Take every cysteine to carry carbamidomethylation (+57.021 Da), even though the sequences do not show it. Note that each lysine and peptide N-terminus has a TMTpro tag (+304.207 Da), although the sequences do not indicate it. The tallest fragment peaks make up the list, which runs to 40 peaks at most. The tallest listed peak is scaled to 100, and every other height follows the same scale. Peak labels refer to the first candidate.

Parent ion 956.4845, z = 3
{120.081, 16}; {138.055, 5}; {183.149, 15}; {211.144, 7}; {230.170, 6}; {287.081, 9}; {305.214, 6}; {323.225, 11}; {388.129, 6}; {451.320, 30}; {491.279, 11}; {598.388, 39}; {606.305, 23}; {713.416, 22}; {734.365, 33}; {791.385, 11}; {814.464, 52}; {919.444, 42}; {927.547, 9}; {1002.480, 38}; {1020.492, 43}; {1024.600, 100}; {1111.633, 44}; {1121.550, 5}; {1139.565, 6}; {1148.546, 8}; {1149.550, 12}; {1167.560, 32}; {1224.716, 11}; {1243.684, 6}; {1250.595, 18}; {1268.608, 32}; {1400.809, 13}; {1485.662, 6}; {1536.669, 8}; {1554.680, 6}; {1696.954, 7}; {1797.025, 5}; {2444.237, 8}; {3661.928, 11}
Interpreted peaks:
| m/z | ion |
|---|---|
| 451.320 | y_1 |
| 598.388 | y_2 |
| 713.416 | y_3 |
| 814.464 | y_4 |
| 927.547 | y_5 |
| 1024.600 | y_6 |
| 1111.633 | y_7 |
| 1224.716 | y_8 |
| 491.279 | b_2 |
| 606.305 | b_3 |
| 734.365 | b_4 |
| 791.385 | b_5 |
| 919.444 | b_6 |
| 1020.492 | b_7 |
| 1167.560 | b_8 |
| 1268.608 | b_9 |
| 1485.662 | b_11 |
| 1002.480 | b_7-H2O |
| 1149.550 | b_8-H2O |
| 1250.595 | b_9-H2O |
| 1554.680 | b_12-H2O |
| 1139.565 | a_8 |
| 183.149 | int(PI-CO) |
| 211.144 | int(PI) |
| 120.081 | F immonium |
| 305.214 | cleaved tag |
Possible peptides:
#1 GEN(+0.98)QGQTFTCGSALSPITDFK | 0.99
Modified residues: deamidation on N3
Precursor error: +0.4 ppm
Share of listed intensity explained: 86%
Protein: A-type potassium channel modulatory protein DPP6 (Dpp6, P46101)
Protein's organism: Rattus norvegicus
Stretches of unproven order: G1-E2, C10-G11, S12-A13

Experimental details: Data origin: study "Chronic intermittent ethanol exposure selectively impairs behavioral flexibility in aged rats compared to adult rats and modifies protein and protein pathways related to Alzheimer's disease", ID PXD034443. The specimen is from Rattus norvegicus. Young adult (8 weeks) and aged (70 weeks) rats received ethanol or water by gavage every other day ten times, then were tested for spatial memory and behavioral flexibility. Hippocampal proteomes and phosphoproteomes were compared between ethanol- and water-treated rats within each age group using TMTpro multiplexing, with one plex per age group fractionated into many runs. Sample details: material: hippocampus; time: aged (70 weeks old at start); tmt mix: ethanol gavage and water gavage rats; fraction: 23. Cleavage enzyme: trypsin. Analysis was carried out on Q Exactive HF.